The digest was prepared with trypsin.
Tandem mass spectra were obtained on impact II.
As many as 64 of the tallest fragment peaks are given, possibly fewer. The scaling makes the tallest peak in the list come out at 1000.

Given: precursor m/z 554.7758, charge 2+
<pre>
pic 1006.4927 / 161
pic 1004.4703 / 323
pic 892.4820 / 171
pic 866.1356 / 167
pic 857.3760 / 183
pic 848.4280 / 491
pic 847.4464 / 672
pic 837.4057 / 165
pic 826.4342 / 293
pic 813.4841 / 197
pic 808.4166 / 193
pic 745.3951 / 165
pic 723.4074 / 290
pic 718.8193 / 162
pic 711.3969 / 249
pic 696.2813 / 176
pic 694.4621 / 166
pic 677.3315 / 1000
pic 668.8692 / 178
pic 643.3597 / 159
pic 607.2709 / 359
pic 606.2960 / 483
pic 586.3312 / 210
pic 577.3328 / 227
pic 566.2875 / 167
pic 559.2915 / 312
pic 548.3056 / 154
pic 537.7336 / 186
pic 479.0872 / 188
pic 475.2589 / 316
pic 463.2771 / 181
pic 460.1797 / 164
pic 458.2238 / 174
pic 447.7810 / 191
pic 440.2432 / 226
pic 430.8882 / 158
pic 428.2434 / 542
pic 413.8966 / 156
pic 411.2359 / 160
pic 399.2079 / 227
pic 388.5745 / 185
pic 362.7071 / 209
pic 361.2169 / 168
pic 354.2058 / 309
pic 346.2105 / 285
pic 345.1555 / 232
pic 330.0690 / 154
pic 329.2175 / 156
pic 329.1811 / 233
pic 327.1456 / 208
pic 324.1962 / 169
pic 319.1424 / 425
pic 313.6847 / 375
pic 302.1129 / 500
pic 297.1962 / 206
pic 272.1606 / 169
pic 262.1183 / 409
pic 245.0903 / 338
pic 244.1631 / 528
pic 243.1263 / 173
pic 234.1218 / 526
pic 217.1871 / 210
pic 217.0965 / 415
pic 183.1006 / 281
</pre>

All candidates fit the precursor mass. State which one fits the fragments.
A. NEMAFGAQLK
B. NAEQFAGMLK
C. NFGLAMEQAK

Answer C: NFGLAMEQAK.

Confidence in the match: 0.99
Fragment matches: y3 at 346.2105, y4 at 475.2589, y5 at 606.2960, y6 at 677.3315, y8 at 847.4464, b2 at 262.1183, b3 at 319.1424, y3-NH3 at 329.1811, y4-NH3 at 458.2238, b2-NH3 at 245.0903, b3-NH3 at 302.1129, a2 at 234.1218